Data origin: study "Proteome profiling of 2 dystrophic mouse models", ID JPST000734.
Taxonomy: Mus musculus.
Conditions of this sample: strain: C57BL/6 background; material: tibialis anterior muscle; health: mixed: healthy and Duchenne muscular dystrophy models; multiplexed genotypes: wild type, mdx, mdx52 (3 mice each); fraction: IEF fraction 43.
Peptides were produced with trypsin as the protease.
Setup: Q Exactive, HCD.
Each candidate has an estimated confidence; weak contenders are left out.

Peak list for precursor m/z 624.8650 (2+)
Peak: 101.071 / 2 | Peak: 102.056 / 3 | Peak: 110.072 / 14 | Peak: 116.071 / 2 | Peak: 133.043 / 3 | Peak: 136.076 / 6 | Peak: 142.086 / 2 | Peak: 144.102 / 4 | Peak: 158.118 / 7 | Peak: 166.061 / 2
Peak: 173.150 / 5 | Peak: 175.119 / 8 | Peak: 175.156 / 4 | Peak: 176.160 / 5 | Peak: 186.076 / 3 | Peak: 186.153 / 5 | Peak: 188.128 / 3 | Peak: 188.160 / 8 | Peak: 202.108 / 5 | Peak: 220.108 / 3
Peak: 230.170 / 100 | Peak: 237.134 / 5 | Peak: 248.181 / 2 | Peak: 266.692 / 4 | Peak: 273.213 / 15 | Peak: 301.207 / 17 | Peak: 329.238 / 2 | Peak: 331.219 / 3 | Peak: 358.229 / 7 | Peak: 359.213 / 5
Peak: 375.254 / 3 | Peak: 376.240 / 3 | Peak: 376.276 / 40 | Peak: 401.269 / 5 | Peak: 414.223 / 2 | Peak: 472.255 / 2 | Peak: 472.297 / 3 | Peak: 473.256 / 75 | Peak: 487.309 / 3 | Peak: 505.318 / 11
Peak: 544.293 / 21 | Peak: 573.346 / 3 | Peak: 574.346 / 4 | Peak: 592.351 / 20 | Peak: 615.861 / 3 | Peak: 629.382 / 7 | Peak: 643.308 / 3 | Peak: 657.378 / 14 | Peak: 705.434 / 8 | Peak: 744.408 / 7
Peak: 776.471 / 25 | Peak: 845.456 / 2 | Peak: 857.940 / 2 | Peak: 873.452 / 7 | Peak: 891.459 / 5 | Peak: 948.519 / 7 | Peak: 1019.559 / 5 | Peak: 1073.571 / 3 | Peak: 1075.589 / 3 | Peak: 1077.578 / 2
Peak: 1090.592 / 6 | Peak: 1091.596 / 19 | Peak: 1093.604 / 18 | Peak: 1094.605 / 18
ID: (tmt)-AGDALSEK(tmt)
Chance of being right: 0.99
Also possible: none found
Precursor mass error: +2.2 ppm | Cleavages seen: 7 of 7 | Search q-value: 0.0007 | Source protein: Nebulin (Neb, A0A571BF58) | Location: 1214-1221 | Species: Mus musculus | Observed mass: 1247.715 Da | Order not fixed by the main ion series: none
Peaks accounted for:
102.06	imm. E
230.17	intact tag
273.21	a1
301.21	b1
358.23	b2
376.28	y1
473.26	b3
487.31	y2-H2O
505.32	y2
544.29	b4
592.35	y3
615.86	parent-H2O^2+
629.38	a5
657.38	b5
705.43	y4
744.41	b6
776.47	y5
845.46	a7
873.45	b7
948.52	y7